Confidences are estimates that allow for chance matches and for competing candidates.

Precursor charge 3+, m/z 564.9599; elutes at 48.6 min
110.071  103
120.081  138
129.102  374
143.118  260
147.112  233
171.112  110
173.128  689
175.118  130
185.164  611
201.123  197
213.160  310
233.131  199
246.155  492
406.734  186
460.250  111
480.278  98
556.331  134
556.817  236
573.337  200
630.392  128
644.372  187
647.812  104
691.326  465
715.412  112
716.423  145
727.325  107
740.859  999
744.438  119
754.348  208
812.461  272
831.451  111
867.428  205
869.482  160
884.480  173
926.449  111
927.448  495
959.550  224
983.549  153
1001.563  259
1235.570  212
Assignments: {"175.118": "y1", "246.155": "y2", "647.812": "y12(2+)", "691.326": "y13(2+)", "740.859": "y14(2+)", "213.160": "b2", "185.164": "a2", "120.081": "F immonium"}
Call: VIVSTFNDRASAADAR (confidence 90%)
Modifications: none; Molecular formula: C71H117N23O25; Mass error: -0.7 ppm; Neutral mass: 1691.858 Da; Order taken from the database: V1-I2, T5-D14
Probable co-eluting peptide: KGIDTLANAVK [z=2] - y1 147.112, y8 831.451, b9 884.480, b10 983.549, y10 1001.563

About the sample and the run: The proteins were cleaved with trypsin. Recorded with HCD fragmentation (instrument: Orbitrap Exploris 480).